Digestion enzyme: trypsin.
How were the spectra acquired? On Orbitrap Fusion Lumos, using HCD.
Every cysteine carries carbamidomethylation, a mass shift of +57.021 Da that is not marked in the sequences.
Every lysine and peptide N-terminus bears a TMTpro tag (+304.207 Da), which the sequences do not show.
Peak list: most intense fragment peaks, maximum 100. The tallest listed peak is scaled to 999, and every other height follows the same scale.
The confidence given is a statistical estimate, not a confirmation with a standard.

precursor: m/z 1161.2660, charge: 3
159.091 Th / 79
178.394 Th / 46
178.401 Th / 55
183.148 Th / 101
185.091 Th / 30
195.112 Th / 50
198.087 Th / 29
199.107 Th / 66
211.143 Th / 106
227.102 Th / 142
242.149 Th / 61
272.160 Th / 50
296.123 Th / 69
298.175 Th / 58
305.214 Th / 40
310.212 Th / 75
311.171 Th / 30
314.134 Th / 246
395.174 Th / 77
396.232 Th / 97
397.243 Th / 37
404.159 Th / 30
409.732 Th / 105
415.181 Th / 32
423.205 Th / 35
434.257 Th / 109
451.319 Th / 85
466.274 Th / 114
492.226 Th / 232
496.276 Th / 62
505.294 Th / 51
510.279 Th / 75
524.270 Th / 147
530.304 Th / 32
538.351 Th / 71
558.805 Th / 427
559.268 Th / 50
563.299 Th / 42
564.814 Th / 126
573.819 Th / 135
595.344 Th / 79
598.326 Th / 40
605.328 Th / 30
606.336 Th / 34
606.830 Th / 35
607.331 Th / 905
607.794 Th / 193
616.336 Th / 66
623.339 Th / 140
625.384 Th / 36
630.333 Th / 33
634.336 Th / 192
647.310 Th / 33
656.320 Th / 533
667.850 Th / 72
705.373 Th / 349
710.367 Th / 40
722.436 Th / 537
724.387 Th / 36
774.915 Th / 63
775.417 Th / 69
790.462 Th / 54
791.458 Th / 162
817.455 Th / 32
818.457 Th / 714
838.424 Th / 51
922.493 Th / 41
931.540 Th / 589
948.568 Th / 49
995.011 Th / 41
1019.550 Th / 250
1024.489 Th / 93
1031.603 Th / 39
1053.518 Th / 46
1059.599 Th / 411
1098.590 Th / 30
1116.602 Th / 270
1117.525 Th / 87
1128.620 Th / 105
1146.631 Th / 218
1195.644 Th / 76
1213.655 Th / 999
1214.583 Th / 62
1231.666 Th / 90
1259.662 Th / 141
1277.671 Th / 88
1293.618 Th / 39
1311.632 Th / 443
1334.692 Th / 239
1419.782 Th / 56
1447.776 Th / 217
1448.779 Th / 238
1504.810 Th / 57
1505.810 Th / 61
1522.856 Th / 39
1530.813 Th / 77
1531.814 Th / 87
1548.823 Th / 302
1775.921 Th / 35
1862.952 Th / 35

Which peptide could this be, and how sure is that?
EAEALLQSMGLTPESPIVPPPMS[Phospho]PSSK
Assignment confidence: 0.99

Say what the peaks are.
183.148 -> int(PI-28), 185.091 -> int(SP), 195.112 -> int(PP), 199.107 -> int(TP), 211.143 -> int(PI), 227.102 -> int(PE), 242.149 -> int(LQ), 272.160 -> int(GLT), 296.123 -> int(PES-18), 298.175 -> int(SPI), 305.214 -> intact tag, 310.212 -> int(PIV), 314.134 -> int(PES), 396.232 -> y5-98^2+, 397.243 -> int(SPIV), 404.159 -> int(QSMG), 415.181 -> int(TPES), 423.205 -> int(PPPM), 434.257 -> b1, 451.319 -> y1, 505.294 -> b2, 510.279 -> y7-98^2+, 524.270 -> int(PESPI), 538.351 -> y2, 558.805 -> y8-98^2+, 559.268 -> y7^2+, 606.336 -> a3, 607.331 -> y9-98^2+, 607.794 -> y8^2+, 623.339 -> int(PESPIV), 625.384 -> y3, 634.336 -> b3, 647.310 -> y9-18^2+, 656.320 -> y9^2+, 705.373 -> b4, 722.436 -> y4, 790.462 -> a5, 791.458 -> y5-98, 818.457 -> b5, 922.493 -> y6-98, 931.540 -> b6, 1019.550 -> y7-98, 1031.603 -> a7, 1059.599 -> b7, 1116.602 -> y8-98, 1117.525 -> y7, 1146.631 -> b8, 1213.655 -> y9-98, 1214.583 -> y8, 1259.662 -> b9-18, 1277.671 -> b9, 1293.618 -> y9-18, 1311.632 -> y9, 1334.692 -> b10, 1419.782 -> a11, 1447.776 -> b11, 1448.779 -> b11 isotope, 1522.856 -> y12-98, 1530.813 -> b12-18, 1531.814 -> b12-18 isotope, 1548.823 -> b12

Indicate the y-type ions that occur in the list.
y1, y2, y3, y4, y7, y8 and y9.

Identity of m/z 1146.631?
Peak m/z 1146.631 -> b8: the first 8 residues (EAEALLQS), charge 1+.

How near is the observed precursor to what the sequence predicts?
Theoretical m/z 1161.2667; mass error -0.6 ppm.

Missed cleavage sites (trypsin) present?
None were missed.